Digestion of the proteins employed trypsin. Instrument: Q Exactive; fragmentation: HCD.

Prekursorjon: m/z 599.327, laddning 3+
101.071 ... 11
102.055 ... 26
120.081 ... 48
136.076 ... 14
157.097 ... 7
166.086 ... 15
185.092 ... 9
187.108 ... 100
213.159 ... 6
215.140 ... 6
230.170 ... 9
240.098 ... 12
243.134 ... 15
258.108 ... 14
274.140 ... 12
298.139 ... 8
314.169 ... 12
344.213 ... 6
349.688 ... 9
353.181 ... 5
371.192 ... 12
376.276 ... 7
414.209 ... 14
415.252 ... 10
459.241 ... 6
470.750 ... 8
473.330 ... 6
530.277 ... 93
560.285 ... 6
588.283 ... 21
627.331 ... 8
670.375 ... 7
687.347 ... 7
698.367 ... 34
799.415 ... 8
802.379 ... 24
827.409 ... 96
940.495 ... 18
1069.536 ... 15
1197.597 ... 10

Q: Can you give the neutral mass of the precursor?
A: It comes to 1794.959 Da, via (m/z − 1.00728) × 3.

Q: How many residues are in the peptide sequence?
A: A total of 15 residues.

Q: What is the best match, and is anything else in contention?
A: [+229.1629]-NADPAELEQIVLSPA (confident)

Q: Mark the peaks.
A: 187.108 y2; 274.140 y3; 344.213 b1; 415.252 b2; 530.277 b3; 627.331 b4; 698.367 b5; 827.409 b6; 940.495 b7; 1069.536 b8; 1197.597 b9; 670.375 a5; 799.415 a6; 157.097 SP-CO internal; 185.092 SP internal; 213.159 IV internal; 215.140 EL-CO internal; 240.098 EQ-H2O internal; 243.134 EL internal; 258.108 EQ internal; 298.139 PAE internal; 314.169 AEL internal; 353.181 LEQ-H2O internal; 371.192 LEQ internal; 101.071 imm. Q; 102.055 imm. E; 230.170 cleaved tag

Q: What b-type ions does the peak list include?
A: b1, b2, b3, b4, b5, b6, b7, b8 and b9.